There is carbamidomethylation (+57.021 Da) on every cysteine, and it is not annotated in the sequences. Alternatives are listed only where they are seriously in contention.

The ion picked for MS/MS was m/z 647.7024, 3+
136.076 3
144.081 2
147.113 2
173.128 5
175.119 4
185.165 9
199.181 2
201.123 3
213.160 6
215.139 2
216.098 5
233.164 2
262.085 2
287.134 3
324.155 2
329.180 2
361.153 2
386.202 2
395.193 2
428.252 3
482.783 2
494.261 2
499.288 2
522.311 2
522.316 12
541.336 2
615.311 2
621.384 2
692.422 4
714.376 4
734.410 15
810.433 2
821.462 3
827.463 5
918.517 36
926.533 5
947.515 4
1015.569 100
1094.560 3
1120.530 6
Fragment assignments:
y1: 175.119
a2: 185.165
b2: 213.160
int. IT: 215.139
int. SQ: 216.098
int. TAN: 287.134
int. PPE: 324.155
int. SQI: 329.180
int. TANV: 386.202
int. PPEA: 395.193
b4: 428.252
int. PPEAV: 494.261
y9-18^2+: 499.288
y4: 522.316
b5: 541.336
y5: 621.384
y6: 692.422
b8-17: 810.433
y7: 821.462
b8: 827.463
y8: 918.517
b9: 926.533
y9: 1015.569
Interpretation: IVSQITANVPPEAVPHLR, near certain
Molecular formula: C87H145N25O25; Calculated monoisotopic mass: 1940.0843 Da; Intensity explained: 78%; Bond coverage: 11 of 17; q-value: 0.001; Precursor neutral mass: 1940.085 Da; Residues whose order the peaks leave open: I1-V2, S3-Q4, T6-N8, P15-L17

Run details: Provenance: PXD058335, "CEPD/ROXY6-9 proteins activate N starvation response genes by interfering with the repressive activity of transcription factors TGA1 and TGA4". Sample: Arabidopsis thaliana. Recorded for this sample: strain: Col-0; material: root; treatment: biotin 150 µM, 1 h; extract: streptavidin pull-down of biotinylated proteins. The digestion used trypsin. The mass spectrometer used for acquisition was Q Exactive HF. Fragments with a clear isotope pattern were recalculated as singly charged ions.